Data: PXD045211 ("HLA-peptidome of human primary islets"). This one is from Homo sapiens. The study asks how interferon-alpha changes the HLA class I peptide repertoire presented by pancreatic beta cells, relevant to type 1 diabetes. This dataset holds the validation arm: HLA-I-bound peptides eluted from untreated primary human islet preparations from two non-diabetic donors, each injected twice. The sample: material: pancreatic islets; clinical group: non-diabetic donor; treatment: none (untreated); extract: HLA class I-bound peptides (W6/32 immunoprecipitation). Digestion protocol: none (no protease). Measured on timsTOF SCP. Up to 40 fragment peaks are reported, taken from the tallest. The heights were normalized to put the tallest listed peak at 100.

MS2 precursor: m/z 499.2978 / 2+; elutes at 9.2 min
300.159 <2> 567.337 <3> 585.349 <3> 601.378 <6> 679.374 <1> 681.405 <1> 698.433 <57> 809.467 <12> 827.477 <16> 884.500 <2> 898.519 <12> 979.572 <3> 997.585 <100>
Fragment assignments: y5 (601.378), y6 (698.433), y7 (827.477), y8 (898.519), b3 (300.159), y6-NH3 (681.405), y7-H2O (809.467), prec (997.585), internal PGQRK (567.337)
Best hit: VAEPGQRKI, very high
Modified residues: none
Chemical formula: C43H76N14O13
Monoisotopic mass: 996.5716 Da
Precursor mass error: +9.4 ppm
Cleavages seen: 4 of 8
Protein: Pumilio homolog 1 (PUM1, Q14671)
Protein positions: 1131-1139
Stretches of unproven order: G5-I9